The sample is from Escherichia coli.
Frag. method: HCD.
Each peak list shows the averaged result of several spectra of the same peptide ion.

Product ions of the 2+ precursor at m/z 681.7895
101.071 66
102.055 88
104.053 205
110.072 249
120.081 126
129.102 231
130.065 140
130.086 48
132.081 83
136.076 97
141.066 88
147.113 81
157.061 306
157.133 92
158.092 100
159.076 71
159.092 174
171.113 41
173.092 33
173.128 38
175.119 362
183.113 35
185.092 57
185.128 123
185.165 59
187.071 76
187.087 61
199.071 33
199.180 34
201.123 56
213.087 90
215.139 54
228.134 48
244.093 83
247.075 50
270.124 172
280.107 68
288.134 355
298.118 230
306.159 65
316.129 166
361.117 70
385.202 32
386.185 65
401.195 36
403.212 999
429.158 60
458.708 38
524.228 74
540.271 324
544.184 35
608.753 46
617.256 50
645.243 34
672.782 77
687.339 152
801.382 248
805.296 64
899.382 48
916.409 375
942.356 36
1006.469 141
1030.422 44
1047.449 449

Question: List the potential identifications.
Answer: {"EWMDNFHPMR": "99%"}

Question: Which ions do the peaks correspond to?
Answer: 102.055 a1 | 104.053 imm(M) | 110.072 imm(H) | 120.081 imm(F) | 158.092 y1-NH3 | 159.092 imm(W) | 175.119 y1 | 247.075 MD internal | 288.134 a2 | 298.118 b2-H2O | 306.159 y2 | 316.129 b2 | 361.117 MDN internal | 385.202 y3-H2O | 386.185 y3-NH3 | 401.195 y6++ | 403.212 y3 | 429.158 b3-H2O | 458.708 y7++ | 524.228 y8++ | 540.271 y4 | 544.184 b4-H2O | 608.753 y9-NH3++ | 672.782 precursor-H2O++ | 687.339 y5 | 801.382 y6 | 805.296 b6-H2O | 899.382 y7-NH3 | 916.409 y7 | 942.356 b7-H2O | 1030.422 y8-NH3 | 1047.449 y8

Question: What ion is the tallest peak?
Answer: mz=403.212; ion=y3; description=the last 3 residues (PMR), charge 1+

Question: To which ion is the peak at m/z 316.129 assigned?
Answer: The peak at m/z 316.129 is the ion b2, which here means the first 2 residues (EW), charge 1+.